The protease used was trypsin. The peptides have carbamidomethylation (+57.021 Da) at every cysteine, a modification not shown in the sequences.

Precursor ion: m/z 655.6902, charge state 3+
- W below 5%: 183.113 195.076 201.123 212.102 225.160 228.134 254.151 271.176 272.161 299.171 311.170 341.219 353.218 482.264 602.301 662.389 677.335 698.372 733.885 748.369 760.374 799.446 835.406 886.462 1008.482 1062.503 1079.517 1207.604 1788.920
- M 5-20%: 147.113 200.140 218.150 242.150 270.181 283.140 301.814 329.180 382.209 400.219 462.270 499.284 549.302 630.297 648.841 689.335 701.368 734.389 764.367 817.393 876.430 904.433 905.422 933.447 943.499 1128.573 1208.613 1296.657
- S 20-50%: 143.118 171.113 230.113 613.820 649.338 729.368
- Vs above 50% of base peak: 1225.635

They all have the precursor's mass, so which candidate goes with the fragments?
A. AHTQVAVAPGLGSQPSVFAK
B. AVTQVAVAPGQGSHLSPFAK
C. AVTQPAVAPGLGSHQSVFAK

B; AVTQVAVAPGQGSHLSPFAK. Matched ions (b and y): 3 for A, 18 for B and 6 for C.

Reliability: high, 99%
What each peak is: 147.113 -> y1; 218.150 -> y2; 183.113 -> y3²⁺; 462.270 -> y4; 549.302 -> y5; 662.389 -> y6; 799.446 -> y7; 943.499 -> y9; 1128.573 -> y11; 1225.635 -> y12; 1296.657 -> y13; 648.841 -> y13²⁺; 698.372 -> y14²⁺; 733.885 -> y15²⁺; 171.113 -> b2; 272.161 -> b3; 400.219 -> b4; 499.284 -> b5; 200.140 -> y2-H2O; 201.123 -> y2-NH3; 1208.613 -> y12-NH3; 254.151 -> b3-H2O; 382.209 -> b4-H2O; 482.264 -> b5-NH3; 143.118 -> a2; 212.102 -> int(TQ-H2O); 228.134 -> int(QV); 230.113 -> int(TQ); 242.150 -> int(AVA); 270.181 -> int(VAV); 283.140 -> int(PGQ); 299.171 -> int(QVA); 311.170 -> int(VTQ-H2O); 329.180 -> int(VTQ); 341.219 -> int(VAVA)